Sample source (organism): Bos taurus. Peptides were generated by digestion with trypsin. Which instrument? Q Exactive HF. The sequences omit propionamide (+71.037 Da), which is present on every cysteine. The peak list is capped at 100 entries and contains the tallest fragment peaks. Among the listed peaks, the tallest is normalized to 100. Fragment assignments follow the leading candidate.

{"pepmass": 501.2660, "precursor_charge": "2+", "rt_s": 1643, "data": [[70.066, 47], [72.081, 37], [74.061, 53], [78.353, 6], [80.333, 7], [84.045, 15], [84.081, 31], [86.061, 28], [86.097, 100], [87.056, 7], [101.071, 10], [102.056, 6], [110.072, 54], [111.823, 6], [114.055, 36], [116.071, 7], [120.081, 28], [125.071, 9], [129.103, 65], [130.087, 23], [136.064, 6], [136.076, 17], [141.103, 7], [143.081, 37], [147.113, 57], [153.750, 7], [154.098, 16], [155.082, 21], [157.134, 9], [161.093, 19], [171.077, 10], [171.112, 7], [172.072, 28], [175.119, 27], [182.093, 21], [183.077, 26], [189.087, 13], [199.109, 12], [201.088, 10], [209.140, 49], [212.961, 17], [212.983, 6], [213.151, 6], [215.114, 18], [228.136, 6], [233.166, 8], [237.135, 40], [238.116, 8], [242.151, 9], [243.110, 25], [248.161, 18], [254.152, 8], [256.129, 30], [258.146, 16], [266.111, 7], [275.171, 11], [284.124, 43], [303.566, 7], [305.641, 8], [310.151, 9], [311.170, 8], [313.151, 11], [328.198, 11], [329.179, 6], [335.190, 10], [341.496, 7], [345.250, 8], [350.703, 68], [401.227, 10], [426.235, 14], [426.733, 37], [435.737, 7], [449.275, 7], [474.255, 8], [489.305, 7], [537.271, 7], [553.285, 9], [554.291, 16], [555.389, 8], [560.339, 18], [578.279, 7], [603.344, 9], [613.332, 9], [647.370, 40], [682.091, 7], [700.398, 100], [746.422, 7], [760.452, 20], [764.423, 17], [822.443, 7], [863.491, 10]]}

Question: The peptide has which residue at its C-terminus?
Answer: K (lysine).

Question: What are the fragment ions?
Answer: Imm-P at 70.066, Imm-T at 74.061, Imm-Q-17 at 84.045, Imm-K-17 at 84.081, a1 at 86.061, Imm-L/I at 86.097, Imm-N at 87.056, Imm-Q at 101.071, b1 at 114.055, y1-18 at 129.103, y1-17 at 130.087, y1 at 147.113, b2-18 at 183.077, b2 at 201.088, y2-17 at 258.146, y2 at 275.171, b3-18 at 284.124, internal-PTN at 313.151, y6(2+) at 350.703, y7(2+) at 401.227, internal-PTNL at 426.235, y8-18(2+) at 435.737, internal-PTNLQ at 554.291, y5 at 603.344, y6 at 700.398

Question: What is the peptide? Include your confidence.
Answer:
1) [Acetyl]-ASTPTNLQK (prob. 0.99)
Likely interfering peptide: GGGALSAVAATK/2 at m/z 501.78, with b3 at 172.072, b4 at 243.110, y2 at 248.161, y5 at 489.305, y6 at 560.339, b8 at 613.332, y7 at 647.370, y8 at 760.452